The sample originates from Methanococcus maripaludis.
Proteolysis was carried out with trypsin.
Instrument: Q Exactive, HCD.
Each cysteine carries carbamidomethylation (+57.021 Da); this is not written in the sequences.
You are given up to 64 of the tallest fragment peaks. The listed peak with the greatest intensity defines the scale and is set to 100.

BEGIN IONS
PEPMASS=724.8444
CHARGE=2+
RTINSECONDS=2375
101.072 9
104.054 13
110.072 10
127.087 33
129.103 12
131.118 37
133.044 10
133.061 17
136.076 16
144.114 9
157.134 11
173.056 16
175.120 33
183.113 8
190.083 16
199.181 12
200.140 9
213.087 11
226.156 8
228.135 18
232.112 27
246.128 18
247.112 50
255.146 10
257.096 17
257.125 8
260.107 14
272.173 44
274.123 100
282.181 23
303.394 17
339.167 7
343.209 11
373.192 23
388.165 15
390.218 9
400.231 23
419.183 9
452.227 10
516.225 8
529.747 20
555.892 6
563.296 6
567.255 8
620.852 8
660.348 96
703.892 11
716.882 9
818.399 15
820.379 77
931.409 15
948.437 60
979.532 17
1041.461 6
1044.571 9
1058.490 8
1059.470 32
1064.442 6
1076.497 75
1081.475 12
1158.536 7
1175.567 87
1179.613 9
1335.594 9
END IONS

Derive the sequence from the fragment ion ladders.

The precursor ion (m/z 724.8444, charge 2+) has a neutral mass of 1447.674 Da.

y series read C-terminus first; origin at water plus a proton (19.018):
y1 175.120: +156.102 = R
y2 272.173: +97.053 = P
y3 343.209: +71.036 = A
y4 400.231: +57.022 = G
y5 563.296: +163.065 = Y
y6 660.348: +97.052 = P
y7 820.379: +160.031 = C(+57.02)
y8 948.437: +128.058 = Q
y9 1076.497: +128.060 = Q
y10 1175.567: +99.070 = V
y11 1335.594: +160.027 = C(+57.02)
Intact peptide (MH+) less the final y ion: 113.09 = L/I

b ladder (N-terminus first), start = proton (1.007):
b2 274.123: +273.116 = perhaps C(+57.02) + L/I, or S + W (order unknown)
b3 373.192: +99.069 = V

The matched sequence, ICVQQCPYGAPR, has a theoretical mass of 1447.670 Da. The ladders do not distinguish L from I.

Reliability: 99%
Peak assignments: 101.07 -> immonium Q, 133.04 -> immonium C(cam), 136.08 -> immonium Y, 175.12 -> y1+, 200.14 -> internal-VQ-CO, 228.14 -> internal-VQ, 232.11 -> internal-CV-CO, 246.13 -> a2+, 255.15 -> y2-NH3+, 257.13 -> internal-QQ, 260.11 -> internal-CV, 272.17 -> y2+, 274.12 -> b2+, 343.21 -> y3+, 373.19 -> b3+, 388.17 -> internal-CVQ, 400.23 -> y4+, 516.23 -> internal-CVQQ, 563.30 -> y5+, 660.35 -> y6+, 820.38 -> y7+, 931.41 -> y8-NH3+, 948.44 -> y8+, 1059.47 -> y9-NH3+, 1076.50 -> y9+, 1158.54 -> y10-NH3+, 1175.57 -> y10+, 1335.59 -> y11+